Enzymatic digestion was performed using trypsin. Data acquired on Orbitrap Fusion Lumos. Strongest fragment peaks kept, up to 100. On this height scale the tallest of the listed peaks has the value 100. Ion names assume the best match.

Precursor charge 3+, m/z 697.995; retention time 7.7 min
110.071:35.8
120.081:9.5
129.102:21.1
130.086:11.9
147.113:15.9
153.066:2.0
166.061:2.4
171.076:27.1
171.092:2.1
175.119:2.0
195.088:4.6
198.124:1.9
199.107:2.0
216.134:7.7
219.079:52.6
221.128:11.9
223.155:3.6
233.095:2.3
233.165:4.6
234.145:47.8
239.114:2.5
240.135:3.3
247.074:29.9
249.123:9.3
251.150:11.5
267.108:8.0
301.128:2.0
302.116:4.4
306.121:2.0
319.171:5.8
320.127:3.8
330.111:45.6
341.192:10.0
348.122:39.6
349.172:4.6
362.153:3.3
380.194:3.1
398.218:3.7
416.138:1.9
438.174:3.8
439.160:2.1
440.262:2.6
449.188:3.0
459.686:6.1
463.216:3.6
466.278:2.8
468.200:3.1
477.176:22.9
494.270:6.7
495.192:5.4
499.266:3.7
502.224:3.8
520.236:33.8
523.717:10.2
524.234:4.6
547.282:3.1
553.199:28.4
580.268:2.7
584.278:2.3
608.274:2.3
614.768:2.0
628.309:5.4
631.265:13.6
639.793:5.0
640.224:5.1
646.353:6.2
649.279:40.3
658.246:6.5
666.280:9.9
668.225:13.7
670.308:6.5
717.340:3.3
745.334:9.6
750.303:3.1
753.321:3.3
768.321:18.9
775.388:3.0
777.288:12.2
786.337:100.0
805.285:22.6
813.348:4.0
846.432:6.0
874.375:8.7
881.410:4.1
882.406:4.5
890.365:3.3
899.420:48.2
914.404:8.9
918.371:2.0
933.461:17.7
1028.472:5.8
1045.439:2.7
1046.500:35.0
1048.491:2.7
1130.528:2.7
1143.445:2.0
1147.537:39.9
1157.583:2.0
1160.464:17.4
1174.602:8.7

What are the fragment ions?
110.071 (imm(H)), 553.199 (b5), 805.285 (b7), 933.461 (y9), 668.225 (b6), 777.288 (a7), 523.717 (b9²⁺), 1174.602 (y11), 646.353 (y6), 459.686 (b8²⁺), 846.432 (y8), 319.171 (y3), 195.088 (b2), 547.282 (y5), 775.388 (y7), 439.160 (b4), 614.768 (b11-H2O²⁺), 1157.583 (y11-NH3), 306.121 (b3-H2O), 918.371 (b8), 175.119 (y1)

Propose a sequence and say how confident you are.
1) HGEDNDHLQLSAEVVEGSR	99%

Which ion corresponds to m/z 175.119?
The identity of the m/z 175.119 peak is y1: the last residue (R), charge 1+.